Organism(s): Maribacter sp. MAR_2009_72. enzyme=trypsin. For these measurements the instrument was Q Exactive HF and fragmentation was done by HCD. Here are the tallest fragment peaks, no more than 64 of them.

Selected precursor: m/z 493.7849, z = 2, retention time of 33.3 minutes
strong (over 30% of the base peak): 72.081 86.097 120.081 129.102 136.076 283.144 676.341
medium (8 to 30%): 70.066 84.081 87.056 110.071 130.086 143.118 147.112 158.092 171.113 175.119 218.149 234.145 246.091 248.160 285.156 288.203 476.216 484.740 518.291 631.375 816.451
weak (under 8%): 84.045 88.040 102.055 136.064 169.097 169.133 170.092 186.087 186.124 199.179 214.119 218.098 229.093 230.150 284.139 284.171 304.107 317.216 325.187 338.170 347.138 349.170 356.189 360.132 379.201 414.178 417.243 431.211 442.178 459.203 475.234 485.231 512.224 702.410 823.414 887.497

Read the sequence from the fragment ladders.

Neutral precursor mass: 985.555 Da, from m/z 493.7849 at charge 2+.

y series (read from the C-terminus; start 19.018, water plus a proton):
y1 175.119: +156.101 = R
y2 288.203: +113.084 = L/I
y3 417.243: +129.040 = E
y4 518.291: +101.048 = T
y5 631.375: +113.084 = L/I
y6 702.410: +71.035 = A
y7 816.451: +114.041 = N
y8 887.497: +71.046 = A
Beyond the last y ion, up to the whole peptide (MH+): 99.07 = V

b ions in order from the N-terminus, measured from a proton (1.007):
b2 171.113: +170.106 = a gap that fits A + V, or G + L/I (order open)
b3 285.156: +114.043 = N
b4 356.189: +71.033 = A

VANAITELR matches; calculated mass 985.556 Da. Caveat: nothing in these steps tells L from I.

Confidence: 99%
Matched peaks: 72.081 imm. V, 84.045 imm. E-H2O, 86.097 imm. L/I, 87.056 imm. N, 102.055 imm. E, 143.118 a2+, 158.092 y1-NH3+, 171.113 b2+, 175.119 y1+, 285.156 b3+, 288.203 y2+, 356.189 b4+, 417.243 y3+, 518.291 y4+, 631.375 y5+, 702.410 y6+, 816.451 y7+, 887.497 y8+